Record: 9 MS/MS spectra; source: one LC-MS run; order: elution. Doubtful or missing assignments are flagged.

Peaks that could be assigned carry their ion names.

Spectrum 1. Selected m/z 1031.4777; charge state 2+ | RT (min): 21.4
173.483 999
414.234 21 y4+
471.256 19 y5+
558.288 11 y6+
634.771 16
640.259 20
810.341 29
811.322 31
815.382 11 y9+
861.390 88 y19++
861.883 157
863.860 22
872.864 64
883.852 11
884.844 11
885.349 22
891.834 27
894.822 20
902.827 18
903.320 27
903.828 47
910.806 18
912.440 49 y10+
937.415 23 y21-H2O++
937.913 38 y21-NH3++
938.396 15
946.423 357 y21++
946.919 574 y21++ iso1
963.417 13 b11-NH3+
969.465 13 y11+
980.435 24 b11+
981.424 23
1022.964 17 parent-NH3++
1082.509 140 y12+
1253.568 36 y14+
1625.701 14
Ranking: {"GLP[+15.9949]GPP[+15.9949]GSNGNP[+15.9949]GPP[+15.9949]GSSGPP[+15.9949]GK": 0.35}
Observed mass: 2060.941 Da

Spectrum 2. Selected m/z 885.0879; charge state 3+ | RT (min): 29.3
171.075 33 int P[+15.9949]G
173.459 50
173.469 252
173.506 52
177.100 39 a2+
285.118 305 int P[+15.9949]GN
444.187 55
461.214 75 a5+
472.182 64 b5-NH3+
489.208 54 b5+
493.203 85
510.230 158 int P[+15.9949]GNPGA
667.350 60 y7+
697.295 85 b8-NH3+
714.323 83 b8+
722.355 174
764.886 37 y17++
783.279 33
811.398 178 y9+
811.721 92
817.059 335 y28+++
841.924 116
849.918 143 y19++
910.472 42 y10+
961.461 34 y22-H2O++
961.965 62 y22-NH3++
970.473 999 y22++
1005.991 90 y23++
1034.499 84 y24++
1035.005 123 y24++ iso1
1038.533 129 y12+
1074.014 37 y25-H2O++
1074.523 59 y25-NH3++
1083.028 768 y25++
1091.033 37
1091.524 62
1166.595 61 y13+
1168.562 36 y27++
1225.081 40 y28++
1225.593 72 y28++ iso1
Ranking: {"GFP[+15.9949]GNPGAPGSP[+15.9949]GPAGHQGAVGSP[+15.9949]GPAGPR": 0.25, "GFP[+15.9949]GNPGAP[+15.9949]GSPGPAGHQGAVGSP[+15.9949]GPAGPR": 0.10}
Observed mass: 2652.242 Da

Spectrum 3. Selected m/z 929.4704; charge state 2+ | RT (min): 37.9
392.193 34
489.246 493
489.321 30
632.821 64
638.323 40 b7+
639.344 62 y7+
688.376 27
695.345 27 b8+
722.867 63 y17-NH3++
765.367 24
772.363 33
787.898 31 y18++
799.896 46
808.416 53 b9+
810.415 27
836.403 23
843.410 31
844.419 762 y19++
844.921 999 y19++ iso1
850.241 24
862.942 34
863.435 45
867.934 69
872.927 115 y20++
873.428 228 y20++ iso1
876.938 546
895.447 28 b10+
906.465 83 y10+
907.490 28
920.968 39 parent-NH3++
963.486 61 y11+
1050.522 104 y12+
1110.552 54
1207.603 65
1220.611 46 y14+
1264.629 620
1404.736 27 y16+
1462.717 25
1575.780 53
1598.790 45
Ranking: {"IGP[+15.9949]P[+15.9949]GPSGISGPP[+15.9949]GPP[+15.9949]GPAGK": 0.50, "IGPP[+15.9949]GP[+15.9949]SGISGPP[+15.9949]GPP[+15.9949]GPAGK": 0.05}
Observed mass: 1856.926 Da

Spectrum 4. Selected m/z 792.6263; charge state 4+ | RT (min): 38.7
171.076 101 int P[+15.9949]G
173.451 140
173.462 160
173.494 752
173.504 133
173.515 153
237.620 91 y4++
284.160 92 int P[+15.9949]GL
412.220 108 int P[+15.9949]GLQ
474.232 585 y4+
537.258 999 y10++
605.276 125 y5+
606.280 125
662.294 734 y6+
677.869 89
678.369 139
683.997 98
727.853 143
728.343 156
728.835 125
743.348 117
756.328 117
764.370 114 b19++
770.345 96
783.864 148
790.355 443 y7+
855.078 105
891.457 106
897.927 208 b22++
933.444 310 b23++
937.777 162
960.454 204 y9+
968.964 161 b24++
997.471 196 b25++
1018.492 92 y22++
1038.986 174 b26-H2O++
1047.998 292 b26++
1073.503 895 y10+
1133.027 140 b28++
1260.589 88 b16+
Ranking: {"GGAGPP[+15.9949]GPEGGKGPAGPP[+15.9949]GPP[+15.9949]GAAGTP[+15.9949]GLQGMP[+15.9949]GER": 0.20, "GGAGPP[+15.9949]GPEGGKGPAGP[+15.9949]P[+15.9949]GPPGAAGTP[+15.9949]GLQGMP[+15.9949]GER": 0.05}
Observed mass: 3166.476 Da

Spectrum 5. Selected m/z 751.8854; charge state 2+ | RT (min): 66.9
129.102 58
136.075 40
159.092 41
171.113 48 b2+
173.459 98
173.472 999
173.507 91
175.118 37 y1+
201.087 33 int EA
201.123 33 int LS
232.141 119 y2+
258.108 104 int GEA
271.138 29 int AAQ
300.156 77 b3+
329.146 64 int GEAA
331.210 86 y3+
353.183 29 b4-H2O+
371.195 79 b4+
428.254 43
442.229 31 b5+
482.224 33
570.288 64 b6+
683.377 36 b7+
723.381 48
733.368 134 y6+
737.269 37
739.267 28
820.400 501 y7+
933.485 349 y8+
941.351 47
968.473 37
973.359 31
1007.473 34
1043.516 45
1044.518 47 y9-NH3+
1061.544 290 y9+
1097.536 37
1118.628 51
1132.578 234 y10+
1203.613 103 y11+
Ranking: {"LGEAAQLSC[+58.0055]QIVGR": 0.99}
Observed mass: 1501.756 Da

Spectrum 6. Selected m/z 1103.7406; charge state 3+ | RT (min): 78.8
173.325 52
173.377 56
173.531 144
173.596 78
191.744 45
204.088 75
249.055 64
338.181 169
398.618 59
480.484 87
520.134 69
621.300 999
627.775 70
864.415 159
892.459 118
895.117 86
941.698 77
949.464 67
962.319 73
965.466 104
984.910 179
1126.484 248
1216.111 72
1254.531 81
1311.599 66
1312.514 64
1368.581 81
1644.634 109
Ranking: no peptide assigned
Observed mass: 3308.200 Da

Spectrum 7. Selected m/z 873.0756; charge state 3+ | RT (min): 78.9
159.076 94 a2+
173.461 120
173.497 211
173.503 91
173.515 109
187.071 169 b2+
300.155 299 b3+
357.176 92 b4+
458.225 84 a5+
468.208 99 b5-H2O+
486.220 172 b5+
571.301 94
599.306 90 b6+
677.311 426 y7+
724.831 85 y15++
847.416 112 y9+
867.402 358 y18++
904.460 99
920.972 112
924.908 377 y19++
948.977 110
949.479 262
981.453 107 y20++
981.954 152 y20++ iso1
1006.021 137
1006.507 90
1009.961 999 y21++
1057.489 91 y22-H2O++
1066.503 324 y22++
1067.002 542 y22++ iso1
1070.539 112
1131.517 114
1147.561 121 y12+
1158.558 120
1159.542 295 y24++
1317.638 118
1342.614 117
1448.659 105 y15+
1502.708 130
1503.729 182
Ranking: {"GELGEIGLDGLDGEDGDKGLP[+15.9949]GTSGDK": 0.35}
Observed mass: 2616.205 Da

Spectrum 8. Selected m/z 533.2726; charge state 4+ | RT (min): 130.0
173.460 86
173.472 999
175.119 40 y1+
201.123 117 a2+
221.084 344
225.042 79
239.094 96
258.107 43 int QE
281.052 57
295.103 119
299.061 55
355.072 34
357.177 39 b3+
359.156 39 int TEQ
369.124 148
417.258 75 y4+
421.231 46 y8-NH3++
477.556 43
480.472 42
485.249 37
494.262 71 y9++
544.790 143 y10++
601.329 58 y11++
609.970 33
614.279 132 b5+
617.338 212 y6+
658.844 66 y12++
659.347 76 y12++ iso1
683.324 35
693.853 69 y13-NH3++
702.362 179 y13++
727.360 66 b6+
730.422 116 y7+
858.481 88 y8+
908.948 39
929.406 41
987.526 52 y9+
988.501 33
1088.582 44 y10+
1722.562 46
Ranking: {"N[+0.9840]LQQEISDLTEQIAEGGKR": 0.90, "NLQ[+0.9840]QEISDLTEQIAEGGKR": 0.10}
Observed mass: 2129.061 Da

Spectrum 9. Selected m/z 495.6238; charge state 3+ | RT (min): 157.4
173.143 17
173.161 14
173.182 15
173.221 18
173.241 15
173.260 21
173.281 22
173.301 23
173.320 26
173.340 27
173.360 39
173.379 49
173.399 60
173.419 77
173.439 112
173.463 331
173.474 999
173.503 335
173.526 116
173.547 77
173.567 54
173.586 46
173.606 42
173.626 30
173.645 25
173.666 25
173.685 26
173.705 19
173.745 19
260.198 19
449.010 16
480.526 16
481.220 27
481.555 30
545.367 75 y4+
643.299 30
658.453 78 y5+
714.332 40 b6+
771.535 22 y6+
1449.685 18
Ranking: {"DLEDLQILIK[+58.0055]VK": 0.35}
Observed mass: 1483.850 Da

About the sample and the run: The sample was obtained from Sus scrofa. Sample conditions: material: vocal fold; treatment: decellularized. enzyme=trypsin. The spectra were recorded on Orbitrap Fusion.